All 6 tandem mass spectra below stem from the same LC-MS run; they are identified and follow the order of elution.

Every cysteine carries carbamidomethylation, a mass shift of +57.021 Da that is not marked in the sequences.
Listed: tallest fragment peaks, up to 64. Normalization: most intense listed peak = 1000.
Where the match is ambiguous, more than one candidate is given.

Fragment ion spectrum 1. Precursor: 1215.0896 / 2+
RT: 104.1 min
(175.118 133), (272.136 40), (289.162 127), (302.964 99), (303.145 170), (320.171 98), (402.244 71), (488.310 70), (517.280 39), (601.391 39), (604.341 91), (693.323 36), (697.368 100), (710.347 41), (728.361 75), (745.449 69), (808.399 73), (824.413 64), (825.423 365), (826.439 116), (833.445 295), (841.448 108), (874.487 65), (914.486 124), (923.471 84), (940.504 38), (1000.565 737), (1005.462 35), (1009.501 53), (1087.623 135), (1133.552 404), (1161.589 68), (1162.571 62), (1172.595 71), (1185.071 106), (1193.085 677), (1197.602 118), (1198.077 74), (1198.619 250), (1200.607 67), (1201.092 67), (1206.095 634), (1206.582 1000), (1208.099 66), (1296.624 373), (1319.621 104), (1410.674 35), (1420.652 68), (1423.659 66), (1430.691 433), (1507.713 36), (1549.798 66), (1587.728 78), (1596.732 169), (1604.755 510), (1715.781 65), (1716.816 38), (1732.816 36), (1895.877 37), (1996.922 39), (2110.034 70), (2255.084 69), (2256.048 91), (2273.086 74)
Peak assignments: 175.118 y1; 272.136 y3-NH3; 289.162 y3; 303.145 b2-NH3; 320.171 b2; 402.244 y4; 517.280 b4-NH3; 604.341 y6; 697.368 b5; 808.399 b6-NH3; 825.423 b6; 833.445 y8; 1005.462 b18-H2O^2; 1009.501 b8; 1133.552 y11; 1206.095 p-H2O^2; 1206.582 p-NH3^2; 1296.624 b11; 1319.621 y13; 1420.652 y14; 1507.713 y15; 1587.728 y16-NH3; 1596.732 b14; 1604.755 y16; 1715.781 y17-NH3; 1732.816 y17; 1895.877 y18; 1996.922 y19; 2110.034 y20; 2255.084 b21
Proposed sequence: YRITYQPSTGEGNEQTTTIGGR, very strong, 99%
Mods: none
Organism: Homo sapiens
Neutral mass: 2428.165 Da

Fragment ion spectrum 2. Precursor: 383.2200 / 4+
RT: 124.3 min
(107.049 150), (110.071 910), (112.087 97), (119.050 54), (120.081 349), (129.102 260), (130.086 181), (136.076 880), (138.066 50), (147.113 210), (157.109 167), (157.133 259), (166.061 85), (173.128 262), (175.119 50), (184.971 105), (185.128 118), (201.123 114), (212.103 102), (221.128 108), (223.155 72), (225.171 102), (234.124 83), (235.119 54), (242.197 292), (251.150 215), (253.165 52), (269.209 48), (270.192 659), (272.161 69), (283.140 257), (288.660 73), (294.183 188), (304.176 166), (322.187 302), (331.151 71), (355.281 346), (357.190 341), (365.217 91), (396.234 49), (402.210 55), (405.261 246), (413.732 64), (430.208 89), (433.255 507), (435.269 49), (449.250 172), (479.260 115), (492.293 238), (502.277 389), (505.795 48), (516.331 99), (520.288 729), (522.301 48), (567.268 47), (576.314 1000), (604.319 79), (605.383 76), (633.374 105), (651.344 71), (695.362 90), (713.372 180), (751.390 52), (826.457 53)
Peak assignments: 110.071 H immonium; 112.087 R-NH3 immonium; 120.081 F immonium; 129.102 y1-H2O; 130.086 y1-NH3; 136.076 Y immonium; 147.113 y1; 157.133 int. LA-CO; 173.128 int. SL-CO; 185.128 int. LA; 201.123 int. SL; 212.103 int. PN; 223.155 int. LH-CO; 235.119 int. HP; 242.197 a2; 251.150 int. LH; 253.165 b2-NH3; 270.192 b2; 272.161 int. SLA; 283.140 int. PNA; 288.660 y5^2; 294.183 y2; 322.187 int. ALH; 357.190 y6^2; 365.217 y3; 405.261 a3; 413.732 y7^2; 430.208 int. PNAF; 433.255 b3; 435.269 int. LALH; 449.250 y8^2; 479.260 y4; 492.293 a4; 502.277 b4-H2O; 505.795 y9^2; 520.288 b4; 576.314 y5; 633.374 b5; 713.372 y6; 826.457 y7
Proposed sequence: RLYSLALHPNAFK, very strong, 99%
Mods: none
Organism: Homo sapiens
Neutral mass: 1528.851 Da

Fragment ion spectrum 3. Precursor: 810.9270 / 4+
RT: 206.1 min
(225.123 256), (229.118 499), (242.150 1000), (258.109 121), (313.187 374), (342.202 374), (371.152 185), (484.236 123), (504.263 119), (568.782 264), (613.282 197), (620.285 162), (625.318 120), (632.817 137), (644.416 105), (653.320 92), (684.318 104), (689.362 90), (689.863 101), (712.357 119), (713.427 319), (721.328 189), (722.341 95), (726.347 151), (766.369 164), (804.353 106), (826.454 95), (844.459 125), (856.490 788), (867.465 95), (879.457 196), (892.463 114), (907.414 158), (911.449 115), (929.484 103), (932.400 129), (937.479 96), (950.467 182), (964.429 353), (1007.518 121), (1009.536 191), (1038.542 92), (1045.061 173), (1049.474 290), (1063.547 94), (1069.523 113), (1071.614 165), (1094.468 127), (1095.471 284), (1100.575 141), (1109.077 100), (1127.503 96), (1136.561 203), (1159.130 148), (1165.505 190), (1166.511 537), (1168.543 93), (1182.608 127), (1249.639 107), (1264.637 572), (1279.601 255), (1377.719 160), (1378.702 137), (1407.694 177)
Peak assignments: 225.123 b2-NH3; 242.150 b2; 313.187 b3; 342.202 int. LEV; 613.282 int. PSADLE; 632.817 y12^2; 689.362 y13^2; 689.863 y13^2 13C; 713.427 y7; 826.454 y8-H2O; 844.459 y8; 867.465 y16^2; 1009.536 y19^2; 1038.542 y10; 1045.061 y20^2; 1100.575 y21-NH3^2; 1109.077 y21^2; 1264.637 y12; 1377.719 y13
Proposed sequence: IQAPSADLEVQAGQVDLKLPEGHMPEVAGLK, strong, 90%
Mods: none
Organism: Homo sapiens
Neutral mass: 3239.679 Da

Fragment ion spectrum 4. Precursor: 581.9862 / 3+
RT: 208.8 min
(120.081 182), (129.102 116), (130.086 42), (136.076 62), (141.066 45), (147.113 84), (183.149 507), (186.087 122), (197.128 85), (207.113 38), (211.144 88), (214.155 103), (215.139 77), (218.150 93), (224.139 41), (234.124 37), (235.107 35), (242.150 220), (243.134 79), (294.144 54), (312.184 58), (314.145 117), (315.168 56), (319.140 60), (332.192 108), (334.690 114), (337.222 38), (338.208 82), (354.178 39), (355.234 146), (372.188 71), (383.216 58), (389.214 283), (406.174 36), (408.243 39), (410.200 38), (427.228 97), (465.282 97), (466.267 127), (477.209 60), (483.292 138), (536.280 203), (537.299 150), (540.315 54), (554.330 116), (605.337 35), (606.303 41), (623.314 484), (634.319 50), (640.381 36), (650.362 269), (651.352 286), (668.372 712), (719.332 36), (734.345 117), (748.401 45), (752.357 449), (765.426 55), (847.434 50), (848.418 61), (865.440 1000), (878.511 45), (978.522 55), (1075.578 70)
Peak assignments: 120.081 F immonium; 129.102 y1-H2O; 130.086 y1-NH3; 147.113 y1; 183.149 int. PI-CO; 186.087 int. AN; 207.113 int. SF-CO; 211.144 int. PI; 214.155 a2; 215.139 int. LE-CO; 218.150 y2; 224.139 b2-H2O; 235.107 int. SF; 242.150 b2; 243.134 int. LE; 314.145 int. QAN; 315.168 y3-NH3; 319.140 int. FGN; 332.192 y3; 337.222 b3-H2O; 338.208 b3-NH3; 355.234 b3; 372.188 y4-NH3; 389.214 y4; 406.174 int. SFGN; 427.228 int. LQAN; 465.282 b4-H2O; 466.267 b4-NH3; 483.292 b4; 536.280 y5; 537.299 b5-NH3; 554.330 b5; 623.314 y6; 640.381 a6; 650.362 b6-H2O; 651.352 b6-NH3; 668.372 b6; 734.345 y7-H2O; 748.401 b7-NH3; 752.357 y7; 765.426 b7; 847.434 y8-H2O; 848.418 y8-NH3; 865.440 y8; 878.511 b8; 978.522 y9; 1075.578 y10
Proposed sequence: QLLQANPILESFGNAK at M+1, strong, 90%
Mods: none
Organism: Homo sapiens
Neutral mass: 1742.937 Da (M+1 peak)

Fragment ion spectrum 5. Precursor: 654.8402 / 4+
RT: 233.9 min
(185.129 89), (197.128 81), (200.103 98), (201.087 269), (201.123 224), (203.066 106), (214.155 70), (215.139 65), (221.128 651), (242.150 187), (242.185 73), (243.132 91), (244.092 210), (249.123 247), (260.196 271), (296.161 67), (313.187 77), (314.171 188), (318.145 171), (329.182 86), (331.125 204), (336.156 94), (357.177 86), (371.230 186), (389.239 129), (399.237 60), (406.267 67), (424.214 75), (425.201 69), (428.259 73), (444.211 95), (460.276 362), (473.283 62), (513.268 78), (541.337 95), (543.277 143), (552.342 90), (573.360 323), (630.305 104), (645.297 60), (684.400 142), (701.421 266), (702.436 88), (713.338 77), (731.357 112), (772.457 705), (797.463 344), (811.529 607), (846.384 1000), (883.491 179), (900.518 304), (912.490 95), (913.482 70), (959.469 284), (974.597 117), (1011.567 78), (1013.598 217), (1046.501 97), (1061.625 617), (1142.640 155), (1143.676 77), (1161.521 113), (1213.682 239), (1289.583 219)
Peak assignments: 185.129 int. IA; 200.103 int. QA; 201.087 int. AE; 201.123 int. LS; 203.066 int. DS; 214.155 int. QI-CO; 215.139 int. LE-CO; 242.150 int. QI; 242.185 b2; 243.132 int. LE; 244.092 int. DQ; 260.196 y2; 296.161 int. IAE-H2O; 313.187 int. QIA; 314.171 int. IAE; 331.125 int. SDQ; 357.177 b7-H2O^2; 371.230 b3; 389.239 y3; 444.211 int. LSDQ; 460.276 y4; 543.277 b5; 573.360 y5; 630.305 b6; 645.297 b12^2; 684.400 y6-NH3; 701.421 y6; 713.338 b7-H2O; 731.357 b7; 772.457 y7; 846.384 b8; 883.491 y8-NH3; 900.518 y8; 959.469 b9; 1013.598 y9; 1046.501 b10; 1142.640 y10; 1161.521 b11; 1213.682 y11; 1289.583 b12
Proposed sequence: KLEGDSTDLSDQIAELQAQIAELK at M+1, strong, 90%
Mods: none
Organism: Homo sapiens
Neutral mass: 2615.332 Da (M+1 peak)

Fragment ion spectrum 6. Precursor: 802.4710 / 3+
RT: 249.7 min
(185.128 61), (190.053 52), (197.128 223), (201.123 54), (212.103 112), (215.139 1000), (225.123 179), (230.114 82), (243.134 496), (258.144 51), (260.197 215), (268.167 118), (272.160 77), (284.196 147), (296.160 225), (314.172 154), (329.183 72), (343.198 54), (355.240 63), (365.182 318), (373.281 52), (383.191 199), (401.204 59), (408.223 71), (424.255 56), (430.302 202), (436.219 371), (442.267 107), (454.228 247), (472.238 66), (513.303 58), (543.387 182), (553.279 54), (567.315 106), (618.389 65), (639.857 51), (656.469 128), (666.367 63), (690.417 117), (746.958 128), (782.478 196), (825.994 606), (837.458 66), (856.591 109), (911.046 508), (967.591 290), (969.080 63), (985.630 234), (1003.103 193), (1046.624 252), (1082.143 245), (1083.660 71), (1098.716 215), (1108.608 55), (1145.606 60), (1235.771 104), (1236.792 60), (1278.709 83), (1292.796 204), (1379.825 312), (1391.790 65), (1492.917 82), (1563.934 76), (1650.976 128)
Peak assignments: 185.128 int. LA; 201.123 int. LS; 212.103 int. ASA-H2O; 215.139 a2; 225.123 b2-H2O; 230.114 int. ASA; 243.134 b2; 258.144 int. K(ac)S; 260.197 y2; 272.160 int. LAS; 284.196 int. LK(ac); 296.160 b3-H2O; 314.172 b3; 329.183 int. K(ac)SA; 343.198 int. LASA; 373.281 y3; 383.191 b4-H2O; 401.204 b4; 430.302 y4; 442.267 int. SALK(ac); 454.228 b5-H2O; 472.238 b5; 543.387 y5; 567.315 b6-H2O; 618.389 y11^2; 656.469 y6; 690.417 y13^2; 746.958 y14^2; 782.478 y15^2; 825.994 y16^2; 856.591 y8; 911.046 y17^2; 967.591 y18^2; 985.630 y9; 1003.103 y19^2; 1046.624 y20^2; 1082.143 y21^2; 1098.716 y10; 1235.771 y11; 1292.796 y12; 1379.825 y13; 1492.917 y14; 1563.934 y15; 1650.976 y16
Proposed sequence: ELASALK(ac)SALSGHLETVILGLLK, very strong, 99%
Mods: acetylation on K7
Neutral mass: 2404.391 Da

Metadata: The sample was obtained from Homo sapiens. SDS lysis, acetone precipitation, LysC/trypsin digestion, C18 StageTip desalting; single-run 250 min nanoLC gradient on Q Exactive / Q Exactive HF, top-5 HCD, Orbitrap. Sample details: material: high-grade serous ovarian tumour tissue; clinical group: high-grade serous ovarian cancer. Proteolysis was carried out with trypsin. Fragmentation by HCD.